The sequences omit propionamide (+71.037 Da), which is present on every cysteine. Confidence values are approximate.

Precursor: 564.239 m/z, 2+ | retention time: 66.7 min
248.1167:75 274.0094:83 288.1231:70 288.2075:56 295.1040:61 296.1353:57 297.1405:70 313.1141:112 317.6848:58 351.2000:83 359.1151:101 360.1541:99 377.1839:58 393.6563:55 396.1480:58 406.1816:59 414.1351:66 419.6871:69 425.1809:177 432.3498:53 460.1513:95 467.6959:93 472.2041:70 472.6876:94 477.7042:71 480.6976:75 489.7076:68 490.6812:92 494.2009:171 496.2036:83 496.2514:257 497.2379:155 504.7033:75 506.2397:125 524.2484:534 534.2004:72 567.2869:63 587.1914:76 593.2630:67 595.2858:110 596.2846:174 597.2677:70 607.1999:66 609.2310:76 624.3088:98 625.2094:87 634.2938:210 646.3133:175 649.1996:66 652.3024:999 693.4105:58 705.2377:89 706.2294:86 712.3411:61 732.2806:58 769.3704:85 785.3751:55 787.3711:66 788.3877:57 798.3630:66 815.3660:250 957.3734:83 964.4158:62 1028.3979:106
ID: [Acetyl]-MCQGGDFTR
Confidence in the match: 95%
Modifications: acetylation on the N-terminus | Molecular formula: C45H70N14O16S2 | Calculated mass: 1126.4536 Da | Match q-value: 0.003 | Order taken from the database: C2-Q3, G5-D6, F7-R9
Fragment ions:
  595.29 y5
  652.30 y6
  477.70 y8++
  705.24 b6
  634.29 y6-H2O

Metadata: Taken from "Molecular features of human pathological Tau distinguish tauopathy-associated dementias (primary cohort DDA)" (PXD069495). organism=Homo sapiens. The sample: material: cerebral cortex; clinical group: chronic traumatic encephalopathy; extract: sarkosyl-insoluble fraction. Digest: trypsin. Spectra were acquired on timsTOF Pro.